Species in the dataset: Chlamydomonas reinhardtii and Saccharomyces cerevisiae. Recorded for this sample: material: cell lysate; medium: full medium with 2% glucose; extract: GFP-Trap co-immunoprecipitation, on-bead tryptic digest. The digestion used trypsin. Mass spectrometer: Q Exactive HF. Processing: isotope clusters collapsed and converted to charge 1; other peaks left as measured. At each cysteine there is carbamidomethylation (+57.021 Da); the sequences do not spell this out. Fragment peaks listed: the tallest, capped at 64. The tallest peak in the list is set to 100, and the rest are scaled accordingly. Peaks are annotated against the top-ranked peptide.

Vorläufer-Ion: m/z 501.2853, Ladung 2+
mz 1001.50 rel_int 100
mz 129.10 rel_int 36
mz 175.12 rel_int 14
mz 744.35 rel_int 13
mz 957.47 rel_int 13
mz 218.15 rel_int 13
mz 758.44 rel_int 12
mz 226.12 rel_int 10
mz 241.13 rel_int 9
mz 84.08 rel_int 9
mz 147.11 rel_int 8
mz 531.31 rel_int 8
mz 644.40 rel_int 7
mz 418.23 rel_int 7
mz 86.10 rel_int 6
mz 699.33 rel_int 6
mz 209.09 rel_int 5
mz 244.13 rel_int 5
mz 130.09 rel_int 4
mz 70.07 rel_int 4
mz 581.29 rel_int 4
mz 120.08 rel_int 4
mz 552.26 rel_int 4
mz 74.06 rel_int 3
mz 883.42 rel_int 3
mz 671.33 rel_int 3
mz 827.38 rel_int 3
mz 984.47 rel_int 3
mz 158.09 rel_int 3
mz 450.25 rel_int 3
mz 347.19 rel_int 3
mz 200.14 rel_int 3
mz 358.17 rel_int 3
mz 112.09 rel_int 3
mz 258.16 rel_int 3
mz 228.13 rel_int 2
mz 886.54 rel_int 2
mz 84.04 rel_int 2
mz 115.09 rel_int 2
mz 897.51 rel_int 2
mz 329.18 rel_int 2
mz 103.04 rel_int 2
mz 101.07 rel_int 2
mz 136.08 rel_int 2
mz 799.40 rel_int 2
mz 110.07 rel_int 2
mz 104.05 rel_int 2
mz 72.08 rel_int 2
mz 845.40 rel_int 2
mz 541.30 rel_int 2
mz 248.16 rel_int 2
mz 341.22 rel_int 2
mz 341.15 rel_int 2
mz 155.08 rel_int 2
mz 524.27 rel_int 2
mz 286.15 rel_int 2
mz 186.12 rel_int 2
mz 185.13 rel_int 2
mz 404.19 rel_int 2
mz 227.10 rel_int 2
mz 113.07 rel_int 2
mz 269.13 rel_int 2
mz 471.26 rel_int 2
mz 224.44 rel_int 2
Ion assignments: {"y(1)-18": 129.10, "y(2)": 218.15, "y(7)": 758.44, "b(2)-18": 226.12, "imm K-17": 84.08, "y(1)": 147.11, "y(5)": 531.31, "y(6)": 644.40, "y(4)": 418.23, "imm L/I": 86.10, "b(2)": 244.13, "y(1)-17": 130.09, "y(3)": 347.19, "y(2)-18": 200.14, "b(3)": 358.17, "y(8)": 886.54, "imm E-18": 84.04, "y(3)-18": 329.18, "int. NLL": 341.22, "b(3)-17": 341.15, "b(2)-17": 227.10, "b(4)": 471.26}
Best match: DKNLLAEAK
Estimated confidence: very strong, 99%
Calculated mass: 1000.5553 Da
Backbone bonds with an ion: 8 of 8
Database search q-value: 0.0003
Organism: Saccharomyces cerevisiae